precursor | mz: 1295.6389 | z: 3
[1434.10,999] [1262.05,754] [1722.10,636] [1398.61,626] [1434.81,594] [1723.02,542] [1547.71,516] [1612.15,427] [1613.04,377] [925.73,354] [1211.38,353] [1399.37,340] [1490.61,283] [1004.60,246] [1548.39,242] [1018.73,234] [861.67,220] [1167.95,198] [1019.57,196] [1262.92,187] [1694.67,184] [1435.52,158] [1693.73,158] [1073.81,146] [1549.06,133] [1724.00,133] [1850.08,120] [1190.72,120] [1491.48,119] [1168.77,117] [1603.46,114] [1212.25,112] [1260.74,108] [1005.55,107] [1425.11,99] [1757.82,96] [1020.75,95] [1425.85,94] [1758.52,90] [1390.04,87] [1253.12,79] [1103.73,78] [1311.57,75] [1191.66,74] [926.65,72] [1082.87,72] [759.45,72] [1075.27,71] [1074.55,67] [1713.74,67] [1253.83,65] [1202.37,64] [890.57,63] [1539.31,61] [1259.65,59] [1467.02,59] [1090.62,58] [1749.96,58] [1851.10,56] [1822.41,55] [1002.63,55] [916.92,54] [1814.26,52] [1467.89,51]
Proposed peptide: LEEAGYENIAC[+71.0371]VTSGLQSVKPGTFESVGSTELQNAGK (very likely, 85%); or none of these (long shot, 15%)
Mods: propionamide on C11
Elemental formula: C166H266N44O61S
Explained intensity: 53%
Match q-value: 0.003
Organism: Arabidopsis thaliana
Order taken from the database: L1-E3, A4-G5, G15-V19, K20-T23, F24-E25, G28-T30, E31-K37
Interpreted peaks: 759.45: y7; 1004.60: y10; 1103.73: y11; 1190.72: y12; 1467.02: y14; 925.73: y18++; 1167.95: y23++; 1211.38: y24++; 1262.05: y25++; 1311.57: y26++; 1398.61: y27++; 1434.10: y28++; 1490.61: y29++; 1547.71: y30++; 1612.15: y31++; 1075.27: y31+++; 1693.73: y32++; 1757.82: y34++; 1090.62: b10; 1425.11: y28-H2O++; 1002.63: b9-NH3; 861.67: y17++ or b16++; 1018.73: y20++ or b19++; 1850.08: y18 or b17; 1005.55: y10 iso1; 1191.66: y12 iso1; 1467.89: y14 iso1

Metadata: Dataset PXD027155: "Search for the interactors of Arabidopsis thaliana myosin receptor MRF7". Derived from Arabidopsis thaliana. The sample: strain: Col-0; material: whole seedlings; genotype: overexpression of GFP-ΔMRF7 (lacking DUF593); treatment: GFP-Trap pull-down; time: 2 weeks; medium: half-strength MS agar; extract: GFP-Trap co-immunoprecipitate, in-gel trypsin digest. The proteins had been digested by trypsin. Run on LTQ Orbitrap Velos, fragmented with CID. The fragment scans are low resolution (about ±0.5 m/z).